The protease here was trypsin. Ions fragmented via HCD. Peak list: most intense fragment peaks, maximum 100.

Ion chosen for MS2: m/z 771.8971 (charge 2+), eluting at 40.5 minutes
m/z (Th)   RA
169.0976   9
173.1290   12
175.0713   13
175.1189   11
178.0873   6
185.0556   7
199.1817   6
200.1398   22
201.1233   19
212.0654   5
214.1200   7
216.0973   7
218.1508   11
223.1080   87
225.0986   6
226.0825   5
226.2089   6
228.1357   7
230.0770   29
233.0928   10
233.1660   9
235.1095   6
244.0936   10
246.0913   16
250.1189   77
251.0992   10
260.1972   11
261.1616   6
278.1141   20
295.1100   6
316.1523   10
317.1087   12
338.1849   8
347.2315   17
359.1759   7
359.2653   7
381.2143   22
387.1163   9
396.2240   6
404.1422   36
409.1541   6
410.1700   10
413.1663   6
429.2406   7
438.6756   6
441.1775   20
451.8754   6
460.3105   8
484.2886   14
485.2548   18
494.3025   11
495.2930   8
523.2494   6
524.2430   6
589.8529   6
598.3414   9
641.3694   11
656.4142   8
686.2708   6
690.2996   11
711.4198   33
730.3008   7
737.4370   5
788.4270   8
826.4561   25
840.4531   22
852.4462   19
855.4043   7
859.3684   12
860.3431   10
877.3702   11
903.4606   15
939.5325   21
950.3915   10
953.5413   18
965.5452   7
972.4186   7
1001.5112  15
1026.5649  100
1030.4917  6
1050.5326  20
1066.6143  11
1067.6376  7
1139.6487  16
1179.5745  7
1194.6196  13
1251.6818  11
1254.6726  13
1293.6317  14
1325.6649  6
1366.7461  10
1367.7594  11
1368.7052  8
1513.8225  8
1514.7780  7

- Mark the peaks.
  175.12 (y1+ +R); 338.18 (y2+ +Y); 485.25 (y3+ +F); 598.34 (y4+ +L); 711.42 (y5+ +L); 826.46 (y6+ +D); 939.53 (y7+ +L); 1026.56 (y8+ +S); 1139.65 (y9+ +I); 1254.67 (y10+ +D); 1368.71 (y11+ +N); 175.07 (b2+ +SS); 404.14 (b4+ +ND); 387.12 (b4-NH3+); 316.15 (internal-DIS); 317.11 (internal-SND)

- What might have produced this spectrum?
  SSNDISLDLLFYR [99%]
Likely also present: SYNEFDFFLYAK (2+), giving 218.15 (y2+); 381.21 (y3+); 494.30 (y4+); 641.37 (y5+); 903.46 (y7+); 1050.53 (y8+); 1179.57 (y9+)